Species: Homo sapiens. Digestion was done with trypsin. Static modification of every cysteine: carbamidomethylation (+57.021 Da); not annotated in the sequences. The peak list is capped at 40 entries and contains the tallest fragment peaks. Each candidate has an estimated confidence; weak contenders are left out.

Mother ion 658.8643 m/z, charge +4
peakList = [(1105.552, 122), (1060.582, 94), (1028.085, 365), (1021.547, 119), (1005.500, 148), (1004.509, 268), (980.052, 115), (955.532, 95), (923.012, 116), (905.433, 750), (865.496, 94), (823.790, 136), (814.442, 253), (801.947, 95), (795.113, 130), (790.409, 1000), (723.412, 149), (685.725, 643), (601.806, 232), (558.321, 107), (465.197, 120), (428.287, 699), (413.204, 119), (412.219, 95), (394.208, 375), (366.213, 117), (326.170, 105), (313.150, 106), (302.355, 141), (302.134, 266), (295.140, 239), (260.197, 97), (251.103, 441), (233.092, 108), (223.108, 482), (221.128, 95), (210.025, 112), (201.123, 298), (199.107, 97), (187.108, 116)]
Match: YSVDIPLDKTVVNKDVFRDPALK (90%)
Calculated monoisotopic mass: 2631.4272 Da
Precursor mass error: +0.3 ppm
Share of listed intensity explained: 42%
Bonds covered: 9 of 22
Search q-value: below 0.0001
Species: Homo sapiens
Observed mass: 2631.428 Da
Stretches of unproven order: V3-D4, P6-L7, K9-K14, D15-D19, P20-A21, L22-K23
Assignments: 223.108 [a2], 233.092 [b2-H2O], 251.103 [b2], 260.197 [y2], 302.134 [int(SVD)], 326.170 [int(DIP)], 428.287 [y4], 465.197 [b4], 685.725 [y18 3+], 723.412 [y19 3+], 823.790 [y22 3+], 865.496 [y15 2+], 923.012 [y16 2+], 1028.085 [y18 2+], 1060.582 [y9]
Likely interfering peptide: GGPTVDPEELFR, charge 2, m/z 658.83; its peaks: 313.150 [b4], 412.219 [b5], 790.409 [y6], 905.433 [y7], 1004.509 [y8], 1105.552 [y9]